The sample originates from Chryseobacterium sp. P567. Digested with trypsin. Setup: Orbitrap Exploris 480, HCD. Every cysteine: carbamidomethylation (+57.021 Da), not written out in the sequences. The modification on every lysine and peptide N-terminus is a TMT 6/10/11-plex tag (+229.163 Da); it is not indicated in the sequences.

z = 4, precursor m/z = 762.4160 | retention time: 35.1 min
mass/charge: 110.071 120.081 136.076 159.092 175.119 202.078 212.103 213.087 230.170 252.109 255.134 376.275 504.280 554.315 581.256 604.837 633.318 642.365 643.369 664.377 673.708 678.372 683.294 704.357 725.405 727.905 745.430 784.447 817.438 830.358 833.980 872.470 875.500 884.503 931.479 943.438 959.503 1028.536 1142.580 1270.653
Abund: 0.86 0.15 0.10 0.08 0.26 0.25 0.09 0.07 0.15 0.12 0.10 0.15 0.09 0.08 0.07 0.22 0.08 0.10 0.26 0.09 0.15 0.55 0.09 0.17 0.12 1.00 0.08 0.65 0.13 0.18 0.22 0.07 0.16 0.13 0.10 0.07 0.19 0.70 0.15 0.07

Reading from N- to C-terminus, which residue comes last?
Arginine, symbol R.

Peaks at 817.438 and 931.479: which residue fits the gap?
The match is asparagine (N): gap 114.041, residue mass 114.043.

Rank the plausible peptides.
DKYNQTFVIVTHNPNLAEITDR (0.99)

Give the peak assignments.
y1 at 175.119; y4 at 504.280; y5 at 633.318; y6 at 704.357; y7 at 817.438; y8 at 931.479; y9 at 1028.536; y10 at 1142.580; b5++ at 554.315; b6++ at 604.837; b7++ at 678.372; b8++ at 727.905; b9++ at 784.447; b10++ at 833.980; b11++ at 884.503; b13+++ at 673.708; b11-H2O++ at 875.500; internal NP at 212.103; internal HN at 252.109; imm. H at 110.071; imm. F at 120.081; imm. Y at 136.076; cleaved tag at 230.170